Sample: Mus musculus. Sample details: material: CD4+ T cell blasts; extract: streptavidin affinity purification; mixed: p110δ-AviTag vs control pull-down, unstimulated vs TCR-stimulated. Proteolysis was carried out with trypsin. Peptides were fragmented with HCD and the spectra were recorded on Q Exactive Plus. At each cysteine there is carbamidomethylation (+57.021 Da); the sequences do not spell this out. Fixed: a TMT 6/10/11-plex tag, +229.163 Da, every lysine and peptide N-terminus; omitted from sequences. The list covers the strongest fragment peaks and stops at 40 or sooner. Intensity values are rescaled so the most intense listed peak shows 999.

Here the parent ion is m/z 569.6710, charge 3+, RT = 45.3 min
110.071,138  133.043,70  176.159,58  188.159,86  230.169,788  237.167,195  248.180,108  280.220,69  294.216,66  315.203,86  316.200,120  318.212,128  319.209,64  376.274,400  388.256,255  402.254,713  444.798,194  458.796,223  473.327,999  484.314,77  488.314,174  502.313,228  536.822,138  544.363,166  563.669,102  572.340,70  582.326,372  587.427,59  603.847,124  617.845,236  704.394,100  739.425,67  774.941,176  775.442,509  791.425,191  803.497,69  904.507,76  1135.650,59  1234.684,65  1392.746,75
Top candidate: KSELSCAPK
Conf.: almost certain
Close rivals: none close
Mods: only the fixed ones | Molecular formula: C66[13C]12H134N15[15N]3O21S | Monoisotopic mass: 1706.0005 Da | Bond coverage: 7 of 8 | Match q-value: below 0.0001 | From protein: Coronin-1C (Coro1c, Q9WUM4) | Residues: 419-427 | Taxon: Mus musculus | Precursor neutral mass: 1705.991 Da | Residues whose order the peaks leave open: S2-E3
Annotated peaks: {"Imm-C(cam)": 133.043, "intact tag": 230.169, "y2^2": 237.167, "b1^2": 294.216, "y1": 376.274, "b3^2": 402.254, "b4^2": 458.796, "y2": 473.327, "b5^2": 502.313, "y3": 544.363, "precursor-H2O^3": 563.669, "b6^2": 582.326, "b1": 587.427, "b7^2": 617.845, "y4": 704.394, "y5": 791.425, "b3": 803.497, "y6": 904.507, "b7": 1234.684}